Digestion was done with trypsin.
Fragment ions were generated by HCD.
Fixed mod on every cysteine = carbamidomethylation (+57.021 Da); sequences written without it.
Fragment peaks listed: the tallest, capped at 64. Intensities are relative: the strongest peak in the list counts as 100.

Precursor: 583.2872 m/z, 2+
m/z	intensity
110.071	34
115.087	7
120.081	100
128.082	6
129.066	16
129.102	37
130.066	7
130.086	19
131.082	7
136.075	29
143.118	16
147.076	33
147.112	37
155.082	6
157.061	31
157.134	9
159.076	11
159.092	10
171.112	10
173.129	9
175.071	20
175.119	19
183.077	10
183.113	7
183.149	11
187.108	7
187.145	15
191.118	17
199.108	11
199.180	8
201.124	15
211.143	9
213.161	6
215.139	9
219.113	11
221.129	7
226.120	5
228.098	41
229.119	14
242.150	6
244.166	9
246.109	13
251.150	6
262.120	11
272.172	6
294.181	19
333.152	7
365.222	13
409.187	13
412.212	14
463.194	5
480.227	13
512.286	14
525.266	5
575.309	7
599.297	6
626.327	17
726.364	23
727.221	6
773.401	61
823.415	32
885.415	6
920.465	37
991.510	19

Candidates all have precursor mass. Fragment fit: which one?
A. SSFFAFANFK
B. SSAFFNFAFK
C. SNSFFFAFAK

Chosen: B (SSAFFNFAFK). The number of matched b and y ions is 5 for A, 10 for B and 2 for C.

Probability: 99%
Matched peaks: y1 at 147.112 | y2 at 294.181 | y3 at 365.222 | y4 at 512.286 | y5 at 626.327 | y6 at 773.401 | y7 at 920.465 | y8 at 991.510 | b2 at 175.071 | b3 at 246.109 | y1-H2O at 129.102 | y1-NH3 at 130.086 | b2-H2O at 157.061 | b3-H2O at 228.098 | a2 at 147.076 | internal SA-CO at 131.082 | internal SA at 159.076 | internal AF-CO at 191.118 | internal AF at 219.113 | internal FN at 262.120 | internal FFN at 409.187 | internal AFFN at 480.227 | imm(F) at 120.081